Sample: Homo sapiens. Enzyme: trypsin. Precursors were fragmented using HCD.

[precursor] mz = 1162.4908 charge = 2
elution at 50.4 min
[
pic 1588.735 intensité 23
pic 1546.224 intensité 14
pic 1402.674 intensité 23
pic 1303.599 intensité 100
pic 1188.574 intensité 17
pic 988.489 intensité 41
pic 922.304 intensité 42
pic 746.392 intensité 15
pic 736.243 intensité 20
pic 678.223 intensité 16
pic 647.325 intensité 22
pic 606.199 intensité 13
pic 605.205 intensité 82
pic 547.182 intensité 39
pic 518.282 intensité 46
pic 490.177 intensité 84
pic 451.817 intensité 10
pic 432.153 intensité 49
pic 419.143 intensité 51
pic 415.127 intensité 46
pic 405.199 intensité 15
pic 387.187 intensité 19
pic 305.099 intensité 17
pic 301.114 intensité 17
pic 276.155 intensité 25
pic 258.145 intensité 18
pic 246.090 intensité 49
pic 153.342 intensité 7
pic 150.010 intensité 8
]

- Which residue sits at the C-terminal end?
  Lysine (K)

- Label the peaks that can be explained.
  y2+ +EK = 276.155; y3+ +E = 405.199; y4+ +L = 518.282; y5+ +E = 647.325; y6+ +V = 746.392; y8+ +NQ = 988.489; y10+ +AE = 1188.574; y11+ +D = 1303.599; y12+ +V = 1402.674; y14+ +DA = 1588.735; b2+ +[Acetyl]-MM = 305.099; b3+ +N = 419.143; b4+ +A = 490.177; b5+ +D = 605.205; b6+ +M = 736.243; b8+ +DA = 922.304; y2-H2O+ = 258.145; y3-H2O+ = 387.187; int. MN = 246.090; int. NAD = 301.114; int. MNAD = 432.153

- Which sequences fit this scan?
  1. [Acetyl]-MMNADMDAVDAENQVELEEK (0.99)